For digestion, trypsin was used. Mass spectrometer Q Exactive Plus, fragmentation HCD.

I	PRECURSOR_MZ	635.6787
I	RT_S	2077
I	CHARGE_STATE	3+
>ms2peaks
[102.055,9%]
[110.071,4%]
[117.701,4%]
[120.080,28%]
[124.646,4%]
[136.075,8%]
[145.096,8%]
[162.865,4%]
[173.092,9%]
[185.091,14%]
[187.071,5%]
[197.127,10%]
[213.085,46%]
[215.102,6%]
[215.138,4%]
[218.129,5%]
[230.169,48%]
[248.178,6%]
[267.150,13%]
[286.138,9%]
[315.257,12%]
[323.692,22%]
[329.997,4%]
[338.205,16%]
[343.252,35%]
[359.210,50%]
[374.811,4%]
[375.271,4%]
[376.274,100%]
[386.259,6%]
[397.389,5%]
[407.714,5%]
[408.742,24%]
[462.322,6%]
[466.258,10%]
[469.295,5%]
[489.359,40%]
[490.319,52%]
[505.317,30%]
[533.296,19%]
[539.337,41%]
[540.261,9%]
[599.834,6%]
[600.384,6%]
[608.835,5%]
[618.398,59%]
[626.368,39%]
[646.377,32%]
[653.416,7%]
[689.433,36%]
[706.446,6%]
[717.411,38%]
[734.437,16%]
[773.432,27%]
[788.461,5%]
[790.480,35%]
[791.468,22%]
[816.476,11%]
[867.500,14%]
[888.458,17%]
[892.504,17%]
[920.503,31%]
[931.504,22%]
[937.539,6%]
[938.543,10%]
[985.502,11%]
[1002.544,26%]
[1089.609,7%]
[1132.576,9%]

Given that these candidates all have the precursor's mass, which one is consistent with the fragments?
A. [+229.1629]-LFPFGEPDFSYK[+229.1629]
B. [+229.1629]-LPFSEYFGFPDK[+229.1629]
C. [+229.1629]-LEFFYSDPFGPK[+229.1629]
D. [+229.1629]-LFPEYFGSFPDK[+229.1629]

Select A ([+229.1629]-LFPFGEPDFSYK[+229.1629]). The b and y ion matches total 12 for A, 2 for B, 2 for C and 3 for D.

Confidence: 0.99
Peaks accounted for: 376.274 -> y1 +K[+229.1629], 539.337 -> y2 +Y, 626.368 -> y3 +S, 773.432 -> y4 +F, 888.458 -> y5 +D, 985.502 -> y6 +P, 343.252 -> b1 +[+229.1629]-L, 490.319 -> b2 +F, 734.437 -> b4 +PF, 791.468 -> b5 +G, 920.503 -> b6 +E, 1132.576 -> b8 +PD, 315.257 -> a1, 462.322 -> a2, 706.446 -> a4, 892.504 -> a6, 102.055 -> imm E, 120.080 -> imm F, 136.075 -> imm Y, 230.169 -> tag ion